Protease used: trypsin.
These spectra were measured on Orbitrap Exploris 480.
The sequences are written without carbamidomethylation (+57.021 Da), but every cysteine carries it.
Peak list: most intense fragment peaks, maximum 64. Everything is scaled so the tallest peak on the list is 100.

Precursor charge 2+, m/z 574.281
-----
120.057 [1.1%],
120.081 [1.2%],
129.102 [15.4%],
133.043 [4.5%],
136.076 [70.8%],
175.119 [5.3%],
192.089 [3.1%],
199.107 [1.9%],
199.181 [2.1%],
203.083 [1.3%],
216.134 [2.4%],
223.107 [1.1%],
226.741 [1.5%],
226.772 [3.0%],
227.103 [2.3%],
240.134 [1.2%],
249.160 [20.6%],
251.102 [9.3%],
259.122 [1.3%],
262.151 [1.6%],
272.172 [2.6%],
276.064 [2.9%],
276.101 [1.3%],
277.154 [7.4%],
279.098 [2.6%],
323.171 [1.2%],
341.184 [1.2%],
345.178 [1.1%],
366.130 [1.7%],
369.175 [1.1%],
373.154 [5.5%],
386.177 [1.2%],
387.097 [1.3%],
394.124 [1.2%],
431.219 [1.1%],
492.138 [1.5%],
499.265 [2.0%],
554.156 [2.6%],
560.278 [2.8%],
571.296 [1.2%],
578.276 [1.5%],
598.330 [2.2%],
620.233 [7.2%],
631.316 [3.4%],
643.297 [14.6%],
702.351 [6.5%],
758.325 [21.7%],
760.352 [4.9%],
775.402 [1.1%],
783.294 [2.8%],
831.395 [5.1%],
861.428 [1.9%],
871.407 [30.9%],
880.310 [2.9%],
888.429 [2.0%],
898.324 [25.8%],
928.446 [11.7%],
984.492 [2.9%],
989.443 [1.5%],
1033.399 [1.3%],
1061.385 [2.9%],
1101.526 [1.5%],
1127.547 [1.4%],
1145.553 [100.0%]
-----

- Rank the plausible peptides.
  1) YLIDNRPPC | 0.99

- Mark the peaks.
  y2: 276.101
y3: 373.154
y5: 643.297
y6: 758.325
y7: 871.407
y8: 984.492
b2: 277.154
b6: 775.402
a2: 249.160
internal DNR: 386.177
internal IDNR: 499.265
immonium C(cam): 133.043
immonium Y: 136.076